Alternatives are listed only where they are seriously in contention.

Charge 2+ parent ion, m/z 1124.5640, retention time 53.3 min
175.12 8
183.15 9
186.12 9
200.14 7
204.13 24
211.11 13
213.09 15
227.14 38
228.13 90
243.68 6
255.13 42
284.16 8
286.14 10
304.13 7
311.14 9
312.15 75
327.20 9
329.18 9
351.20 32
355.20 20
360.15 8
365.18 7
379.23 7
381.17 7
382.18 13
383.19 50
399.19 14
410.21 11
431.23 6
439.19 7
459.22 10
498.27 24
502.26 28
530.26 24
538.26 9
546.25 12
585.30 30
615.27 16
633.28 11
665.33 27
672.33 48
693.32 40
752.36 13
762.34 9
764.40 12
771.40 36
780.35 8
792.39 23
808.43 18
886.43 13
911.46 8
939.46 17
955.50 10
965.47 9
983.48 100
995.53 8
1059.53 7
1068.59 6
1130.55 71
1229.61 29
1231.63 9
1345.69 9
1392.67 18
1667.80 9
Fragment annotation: 175.12 = y1+, 808.43 = y6+, 955.50 = y7+, 1068.59 = y8+, 1231.63 = y9+, 1345.69 = y10+, 327.20 = b3+, 886.43 = b8-NH3+, 1667.80 = b14-NH3+
Putative IDs:
1. VLNFSNDLNYIFPFFIER (fairly confident)
Chemical formula: C109H154N24O28; Matched intensity: 7%; Cleavages seen: 7 of 17; Organism: Flavobacterium johnsoniae; Precursor neutral mass: 2247.113 Da

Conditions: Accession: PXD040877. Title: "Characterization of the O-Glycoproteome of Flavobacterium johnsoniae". The sample analysed here came from Flavobacterium johnsoniae UW101. Sample details: strain: UW101; material: soluble fraction; extract: SDS-PAGE gel bands, trypsin digest. Proteins were proteolysed with trypsin. Mass spectrometer: Orbitrap Fusion Lumos.